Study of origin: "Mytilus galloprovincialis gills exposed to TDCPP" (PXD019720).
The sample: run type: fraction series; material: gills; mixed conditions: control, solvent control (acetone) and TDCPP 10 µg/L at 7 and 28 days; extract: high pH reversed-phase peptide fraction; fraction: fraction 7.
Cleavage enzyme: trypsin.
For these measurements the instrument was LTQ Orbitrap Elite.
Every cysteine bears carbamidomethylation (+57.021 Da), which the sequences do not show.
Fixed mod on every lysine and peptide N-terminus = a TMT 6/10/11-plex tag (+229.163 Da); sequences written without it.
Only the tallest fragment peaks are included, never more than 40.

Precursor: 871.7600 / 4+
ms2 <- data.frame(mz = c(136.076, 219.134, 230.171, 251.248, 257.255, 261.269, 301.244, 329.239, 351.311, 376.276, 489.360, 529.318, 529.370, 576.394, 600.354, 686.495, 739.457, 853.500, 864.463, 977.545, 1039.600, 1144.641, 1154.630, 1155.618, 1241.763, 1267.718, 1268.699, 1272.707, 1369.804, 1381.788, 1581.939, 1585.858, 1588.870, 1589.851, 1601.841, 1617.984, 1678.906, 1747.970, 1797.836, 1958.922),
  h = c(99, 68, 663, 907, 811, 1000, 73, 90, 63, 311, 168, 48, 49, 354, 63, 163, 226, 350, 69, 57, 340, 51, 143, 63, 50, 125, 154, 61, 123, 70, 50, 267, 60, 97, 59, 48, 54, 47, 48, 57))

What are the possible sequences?
  VKPLSEQEVYDKLLDSVNYSLK, 99%

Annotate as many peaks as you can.
376.276	y1
489.360	y2
576.394	y3
739.457	y4
853.500	y5
1039.600	y7
1154.630	y8
1267.718	y9
329.239	b1
686.495	b2
1369.804	b8
301.244	a1
136.076	immonium Y
230.171	cleaved tag

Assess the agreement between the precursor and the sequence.
The calculated m/z comes out at 871.7585, for an error of +1.8 ppm.

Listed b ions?
b1, b2 and b8.

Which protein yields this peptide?
UBC core domain-containing protein (MGAL_10B037495, A0A8B6EK71), residues 515 to 536.

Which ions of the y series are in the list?
y1, y2, y3, y4, y5, y7, y8 and y9.